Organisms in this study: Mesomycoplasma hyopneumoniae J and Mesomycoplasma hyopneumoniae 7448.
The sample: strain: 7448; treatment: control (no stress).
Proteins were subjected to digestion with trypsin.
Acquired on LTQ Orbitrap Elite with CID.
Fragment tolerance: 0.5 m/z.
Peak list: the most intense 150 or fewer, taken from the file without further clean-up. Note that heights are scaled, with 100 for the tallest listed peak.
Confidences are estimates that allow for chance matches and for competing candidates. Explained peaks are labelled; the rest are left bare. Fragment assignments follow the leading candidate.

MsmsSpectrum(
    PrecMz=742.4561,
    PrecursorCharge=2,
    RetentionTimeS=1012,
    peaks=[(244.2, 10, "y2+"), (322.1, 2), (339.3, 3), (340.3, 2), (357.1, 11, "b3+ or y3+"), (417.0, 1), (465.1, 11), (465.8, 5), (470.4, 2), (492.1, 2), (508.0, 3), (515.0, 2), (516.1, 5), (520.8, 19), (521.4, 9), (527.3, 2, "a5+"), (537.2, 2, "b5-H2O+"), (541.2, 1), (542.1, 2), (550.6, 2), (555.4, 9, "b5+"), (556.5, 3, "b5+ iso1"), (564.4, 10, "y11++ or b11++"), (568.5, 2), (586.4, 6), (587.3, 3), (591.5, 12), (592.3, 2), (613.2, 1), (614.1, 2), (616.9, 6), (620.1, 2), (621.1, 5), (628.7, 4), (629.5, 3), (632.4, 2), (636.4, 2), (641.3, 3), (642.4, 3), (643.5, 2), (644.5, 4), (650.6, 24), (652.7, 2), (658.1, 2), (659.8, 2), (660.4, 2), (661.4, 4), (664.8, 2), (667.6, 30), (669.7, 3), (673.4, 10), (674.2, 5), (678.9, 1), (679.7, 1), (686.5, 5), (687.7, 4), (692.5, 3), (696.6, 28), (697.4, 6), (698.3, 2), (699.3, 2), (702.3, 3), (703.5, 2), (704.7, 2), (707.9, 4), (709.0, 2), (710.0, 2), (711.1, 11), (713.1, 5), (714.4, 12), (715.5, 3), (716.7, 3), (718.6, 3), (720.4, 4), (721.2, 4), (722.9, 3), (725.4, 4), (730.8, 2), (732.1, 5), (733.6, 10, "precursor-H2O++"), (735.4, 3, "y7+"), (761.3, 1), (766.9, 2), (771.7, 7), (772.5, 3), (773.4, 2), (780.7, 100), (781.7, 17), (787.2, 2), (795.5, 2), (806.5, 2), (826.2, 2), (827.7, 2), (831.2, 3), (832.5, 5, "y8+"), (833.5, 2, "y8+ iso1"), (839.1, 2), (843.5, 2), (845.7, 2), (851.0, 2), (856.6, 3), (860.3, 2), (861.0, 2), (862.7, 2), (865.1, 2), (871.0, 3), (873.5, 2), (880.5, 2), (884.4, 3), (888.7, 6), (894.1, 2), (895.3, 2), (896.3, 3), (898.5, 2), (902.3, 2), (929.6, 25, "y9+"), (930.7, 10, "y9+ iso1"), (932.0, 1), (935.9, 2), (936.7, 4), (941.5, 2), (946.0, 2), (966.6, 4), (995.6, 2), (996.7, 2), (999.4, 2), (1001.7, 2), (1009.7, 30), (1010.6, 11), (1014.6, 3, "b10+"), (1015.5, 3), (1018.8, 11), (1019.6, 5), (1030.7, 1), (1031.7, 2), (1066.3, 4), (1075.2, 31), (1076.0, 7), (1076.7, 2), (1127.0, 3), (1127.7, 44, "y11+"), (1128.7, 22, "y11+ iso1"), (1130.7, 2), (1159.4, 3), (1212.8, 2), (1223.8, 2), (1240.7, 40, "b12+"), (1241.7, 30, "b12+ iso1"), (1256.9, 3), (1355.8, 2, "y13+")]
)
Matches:
  KVEPTPPPPAIIPK, 99%
PTMs: none
Cleavages seen: 7 of 13
Protein match: Immunoglobulin-blocking virulence protein (MHJ_0614, Q4A973)
Location: 105-118